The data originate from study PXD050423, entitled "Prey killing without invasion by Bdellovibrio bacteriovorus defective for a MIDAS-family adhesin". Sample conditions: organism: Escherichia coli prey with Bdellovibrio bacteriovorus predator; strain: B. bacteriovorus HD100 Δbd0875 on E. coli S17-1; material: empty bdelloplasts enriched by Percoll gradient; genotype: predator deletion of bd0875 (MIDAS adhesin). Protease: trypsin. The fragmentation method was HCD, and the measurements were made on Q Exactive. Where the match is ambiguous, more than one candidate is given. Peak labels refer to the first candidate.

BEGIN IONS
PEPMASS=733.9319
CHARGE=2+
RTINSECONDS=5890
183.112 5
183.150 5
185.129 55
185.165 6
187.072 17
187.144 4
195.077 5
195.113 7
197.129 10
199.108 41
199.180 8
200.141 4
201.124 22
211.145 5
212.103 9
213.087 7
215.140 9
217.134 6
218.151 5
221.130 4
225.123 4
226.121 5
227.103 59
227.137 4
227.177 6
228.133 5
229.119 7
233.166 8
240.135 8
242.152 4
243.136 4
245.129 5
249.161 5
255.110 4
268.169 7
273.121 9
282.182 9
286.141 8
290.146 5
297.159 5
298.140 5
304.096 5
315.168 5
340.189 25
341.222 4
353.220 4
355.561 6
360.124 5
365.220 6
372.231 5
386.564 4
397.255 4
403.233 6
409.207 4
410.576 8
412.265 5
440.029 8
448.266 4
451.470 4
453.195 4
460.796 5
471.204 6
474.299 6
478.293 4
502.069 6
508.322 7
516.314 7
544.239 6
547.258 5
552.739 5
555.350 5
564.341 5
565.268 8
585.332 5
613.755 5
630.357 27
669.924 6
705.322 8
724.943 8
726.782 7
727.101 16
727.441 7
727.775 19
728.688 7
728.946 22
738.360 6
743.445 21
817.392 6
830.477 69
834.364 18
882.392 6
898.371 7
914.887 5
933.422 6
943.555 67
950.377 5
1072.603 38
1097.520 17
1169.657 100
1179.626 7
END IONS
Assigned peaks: y2+ 290.146, y3+ 403.233, y4+ 516.314, y5+ 630.357, y6+ 743.445, y6++ 372.231, y7+ 830.477, y8+ 943.555, y9+ 1072.603, y10+ 1169.657, y10++ 585.332, b2+ 185.129, y2-NH3+ 273.121, internal-SLN-H2O 297.159, internal-SLN 315.168, internal-LPE 340.189, internal-LNI 341.222
First choice: AILPELSLNIIDR
Est. probability: 99%
Modifications: none; Molecular formula: C66H115N17O20; Calculated monoisotopic mass: 1465.8504 Da; Share of listed intensity explained: 41%; Backbone bonds with an ion: 10 of 12; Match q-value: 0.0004; Measured neutral mass: 1465.849 Da